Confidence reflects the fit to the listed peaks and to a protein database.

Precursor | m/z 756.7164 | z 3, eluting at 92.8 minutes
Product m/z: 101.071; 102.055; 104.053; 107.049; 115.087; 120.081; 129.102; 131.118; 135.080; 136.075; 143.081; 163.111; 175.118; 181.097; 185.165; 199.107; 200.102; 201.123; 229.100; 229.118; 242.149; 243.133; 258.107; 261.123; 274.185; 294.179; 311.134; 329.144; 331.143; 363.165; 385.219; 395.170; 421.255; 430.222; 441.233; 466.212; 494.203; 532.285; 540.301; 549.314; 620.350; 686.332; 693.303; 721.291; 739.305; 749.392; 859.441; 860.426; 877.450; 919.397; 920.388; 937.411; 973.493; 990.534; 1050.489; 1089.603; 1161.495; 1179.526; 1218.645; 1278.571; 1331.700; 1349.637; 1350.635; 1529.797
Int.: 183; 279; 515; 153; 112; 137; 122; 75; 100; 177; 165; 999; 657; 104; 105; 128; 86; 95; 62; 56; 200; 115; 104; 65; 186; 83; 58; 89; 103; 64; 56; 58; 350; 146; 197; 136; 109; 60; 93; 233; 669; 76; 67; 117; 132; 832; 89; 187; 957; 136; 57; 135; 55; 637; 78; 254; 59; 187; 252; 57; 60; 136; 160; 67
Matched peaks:
101.07 imm(Q)
102.06 imm(E)
104.05 imm(M)
115.09 a(2)
120.08 imm(F)
136.08 imm(Y)
143.08 b(2)
175.12 y(1)
181.10 int PT-H2O
199.11 int PT
200.10 int AQ
201.12 int EV-CO
229.12 int EV
242.15 int LQ
243.13 int IE
258.11 int QQ(deam)
274.19 y(2)
329.14 int QQ(deam)A
331.14 b(4)
421.26 y(3)
441.23 int PTIE
466.21 a(5)
494.20 b(5)
532.29 y(4)-NH3
540.30 int PTIEV
549.31 y(4)
620.35 y(5)
721.29 b(8)-H2O
739.31 b(8)
749.39 y(6)
860.43 y(7)-NH3
877.45 y(7)
919.40 b(10)-H2O
937.41 b(10)
990.53 y(8)
1050.49 b(11)
1089.60 y(9)
1179.53 b(12)
1218.65 y(10)
Leading candidate: AAMGYTGSPTIEVLQQ(deam)AQFVR (98%)
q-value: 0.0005; Precursor neutral mass: 2267.127 Da; Order taken from the database: M3-G4, T6-S8, P9-T10

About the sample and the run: Digestion was done with trypsin. Acquisition details: instrument orbitrap, fragmentation HCD.